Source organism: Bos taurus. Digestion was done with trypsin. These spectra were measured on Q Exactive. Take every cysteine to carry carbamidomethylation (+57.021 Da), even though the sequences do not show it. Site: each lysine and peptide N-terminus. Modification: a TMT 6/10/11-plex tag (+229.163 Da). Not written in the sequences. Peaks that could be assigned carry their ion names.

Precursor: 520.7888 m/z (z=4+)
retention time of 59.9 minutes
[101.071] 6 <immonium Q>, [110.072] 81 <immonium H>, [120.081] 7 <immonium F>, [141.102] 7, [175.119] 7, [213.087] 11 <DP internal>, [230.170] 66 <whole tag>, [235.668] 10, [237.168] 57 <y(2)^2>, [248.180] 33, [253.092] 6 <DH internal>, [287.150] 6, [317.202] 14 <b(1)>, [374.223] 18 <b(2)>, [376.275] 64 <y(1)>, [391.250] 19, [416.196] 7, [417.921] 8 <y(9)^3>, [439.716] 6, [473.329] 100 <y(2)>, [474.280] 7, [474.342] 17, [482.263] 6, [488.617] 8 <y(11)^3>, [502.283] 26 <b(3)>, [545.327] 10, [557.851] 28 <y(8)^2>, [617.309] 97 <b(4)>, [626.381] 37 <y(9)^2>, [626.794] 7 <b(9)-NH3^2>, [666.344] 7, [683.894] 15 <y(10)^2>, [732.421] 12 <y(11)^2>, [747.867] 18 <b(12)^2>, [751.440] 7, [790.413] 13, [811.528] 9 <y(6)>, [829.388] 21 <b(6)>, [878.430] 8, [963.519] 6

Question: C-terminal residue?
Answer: Lysine (K)

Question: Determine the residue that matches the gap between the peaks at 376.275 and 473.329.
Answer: The gap comes to 97.054. The residue that fits is proline (P), residue mass 97.053.

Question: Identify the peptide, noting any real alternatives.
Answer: SGQDPDHFRPAGLPK (confidence 0.99)

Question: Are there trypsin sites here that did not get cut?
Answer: None present.

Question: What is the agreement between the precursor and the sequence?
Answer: Error in ppm: -0.3 (calculated m/z 520.7890).